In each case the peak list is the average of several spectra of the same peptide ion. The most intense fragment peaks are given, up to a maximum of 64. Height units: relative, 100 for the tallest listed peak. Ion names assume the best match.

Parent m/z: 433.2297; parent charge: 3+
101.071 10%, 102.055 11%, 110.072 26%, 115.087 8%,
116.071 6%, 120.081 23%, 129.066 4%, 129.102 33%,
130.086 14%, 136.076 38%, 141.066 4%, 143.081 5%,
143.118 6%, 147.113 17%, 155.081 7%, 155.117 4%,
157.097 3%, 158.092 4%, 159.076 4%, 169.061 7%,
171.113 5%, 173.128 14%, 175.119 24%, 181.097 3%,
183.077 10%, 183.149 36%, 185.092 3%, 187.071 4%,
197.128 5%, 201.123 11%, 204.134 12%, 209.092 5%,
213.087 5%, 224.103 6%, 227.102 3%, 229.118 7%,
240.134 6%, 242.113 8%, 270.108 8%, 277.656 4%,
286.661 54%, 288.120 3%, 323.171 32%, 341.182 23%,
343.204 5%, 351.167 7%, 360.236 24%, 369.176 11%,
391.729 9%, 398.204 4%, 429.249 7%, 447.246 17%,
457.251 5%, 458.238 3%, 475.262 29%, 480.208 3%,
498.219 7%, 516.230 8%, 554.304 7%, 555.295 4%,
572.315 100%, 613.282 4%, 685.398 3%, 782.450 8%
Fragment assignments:
y1+ +R: 175.119
y3+ +GK: 360.236
y4+ +N(+0.98): 475.262
y5+ +P: 572.315
y5++: 286.661
y6+ +L: 685.398
y6++: 343.204
y7+ +P: 782.450
y7++: 391.729
b2+ +EG: 187.071
b3+ +T: 288.120
b5+ +VE: 516.230
b6+ +P: 613.282
y1-NH3+: 158.092
y4-H2O+: 457.251
y4-NH3+: 458.238
y8-H2O++: 447.246
b2-H2O+: 169.061
b3-H2O+: 270.108
b4-H2O+: 369.176
b5-H2O+: 498.219
a1+: 102.055
a2+: 159.076
internal-TV-CO: 173.128
internal-PN(+0.98)-CO: 185.092
internal-TV: 201.123
internal-EP-H2O: 209.092
internal-PN(+0.98): 213.087
internal-EP: 227.102
internal-VE: 229.118
internal-PN(+0.98)GK: 398.204
Likeliest peptide: EGTVEPLPN(+0.98)GKR (confident)
Mods: deamidation on N9; Cleavages seen: 8 of 11; Protein: Ferrichrome outer membrane transporter/phage receptor (fhuA, P06971); Taxon: Escherichia coli

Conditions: Organism: Escherichia coli. Fragmentation mode: HCD.